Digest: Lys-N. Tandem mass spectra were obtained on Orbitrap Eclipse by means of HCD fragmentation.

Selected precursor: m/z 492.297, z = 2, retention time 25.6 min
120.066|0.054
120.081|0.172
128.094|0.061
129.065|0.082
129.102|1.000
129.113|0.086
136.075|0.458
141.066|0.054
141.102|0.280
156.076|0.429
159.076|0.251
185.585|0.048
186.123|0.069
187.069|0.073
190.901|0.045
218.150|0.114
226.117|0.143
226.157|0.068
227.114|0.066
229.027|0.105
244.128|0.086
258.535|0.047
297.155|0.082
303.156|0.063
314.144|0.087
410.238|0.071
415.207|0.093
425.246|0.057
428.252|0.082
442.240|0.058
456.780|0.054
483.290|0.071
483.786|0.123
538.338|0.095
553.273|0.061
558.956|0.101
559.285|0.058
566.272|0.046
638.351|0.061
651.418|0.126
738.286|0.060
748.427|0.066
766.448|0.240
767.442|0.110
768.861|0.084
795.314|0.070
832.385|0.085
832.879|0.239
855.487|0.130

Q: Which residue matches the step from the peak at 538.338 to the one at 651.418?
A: Taking the difference yields 113.080, in agreement with leucine or isoleucine (L/I), residue mass 113.084.

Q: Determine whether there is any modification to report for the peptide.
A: No.

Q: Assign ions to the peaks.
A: 218.150 y2, 226.157 b2, 425.246 b4, 428.252 y8 2+, 483.290 p-H2O 2+, 483.786 p-NH3 2+, 538.338 b5, 651.418 b6, 748.427 b7-H2O, 766.448 b7, 855.487 y8

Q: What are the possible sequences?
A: KPQALLDKA
Estimated probability: 0.99

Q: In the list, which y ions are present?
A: y2 and y8.

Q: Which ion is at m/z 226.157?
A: The ion at m/z 226.157 is b2, corresponding to the first 2 residues (KP), charge 1+.